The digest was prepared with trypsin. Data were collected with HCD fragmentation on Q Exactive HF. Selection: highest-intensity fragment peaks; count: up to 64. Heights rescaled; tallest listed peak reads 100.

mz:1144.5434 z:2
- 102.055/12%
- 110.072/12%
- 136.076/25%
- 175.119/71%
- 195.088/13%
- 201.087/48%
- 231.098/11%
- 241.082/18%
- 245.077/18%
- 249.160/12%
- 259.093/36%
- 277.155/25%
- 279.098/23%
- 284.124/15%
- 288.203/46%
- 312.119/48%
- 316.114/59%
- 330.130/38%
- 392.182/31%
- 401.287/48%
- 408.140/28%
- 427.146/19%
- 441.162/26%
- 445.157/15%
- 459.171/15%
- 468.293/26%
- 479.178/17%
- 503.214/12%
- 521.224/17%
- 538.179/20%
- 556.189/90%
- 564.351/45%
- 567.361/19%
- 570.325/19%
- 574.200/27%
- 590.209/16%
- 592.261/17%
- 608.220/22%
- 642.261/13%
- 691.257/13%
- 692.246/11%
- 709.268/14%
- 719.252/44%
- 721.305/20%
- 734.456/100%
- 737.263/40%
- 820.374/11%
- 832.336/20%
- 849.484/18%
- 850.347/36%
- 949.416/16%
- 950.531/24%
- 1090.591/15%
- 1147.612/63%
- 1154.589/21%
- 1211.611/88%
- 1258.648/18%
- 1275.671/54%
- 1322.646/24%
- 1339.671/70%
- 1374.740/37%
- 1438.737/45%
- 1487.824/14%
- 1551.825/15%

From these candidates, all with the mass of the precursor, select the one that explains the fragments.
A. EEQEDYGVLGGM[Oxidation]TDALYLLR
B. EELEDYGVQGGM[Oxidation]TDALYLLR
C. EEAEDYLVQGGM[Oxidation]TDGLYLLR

Choose C, EEAEDYLVQGGM[Oxidation]TDGLYLLR. Compare the matched b and y ions: 5 for A, 5 for B and 19 for C.

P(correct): 99%
Peak labels: 102.055 a1, 136.076 immonium Y, 175.119 y1, 201.087 int EA, 231.098 a2, 241.082 b2-H2O, 245.077 int ED, 249.160 int YL-CO, 259.093 b2, 277.155 int YL, 279.098 int DY, 288.203 y2, 312.119 b3-H2O, 316.114 int AED, 330.130 b3, 392.182 int DYL, 401.287 y3, 408.140 int EDY, 441.162 b4-H2O, 445.157 int EAED, 459.171 b4, 479.178 int AEDY, 521.224 int EDYL, 556.189 b5-H2O, 564.351 y4, 574.200 b5, 709.268 a6, 719.252 b6-H2O, 734.456 y6, 737.263 b6, 832.336 b7-H2O, 849.484 y7, 850.347 b7, 949.416 b8, 950.531 y8, 1090.591 y10-CH4SO, 1147.612 y11-CH4SO, 1154.589 y10, 1211.611 y11, 1275.671 y12-CH4SO, 1322.646 y12-NH3, 1339.671 y12, 1374.740 y13-CH4SO, 1438.737 y13, 1487.824 y14-CH4SO, 1551.825 y14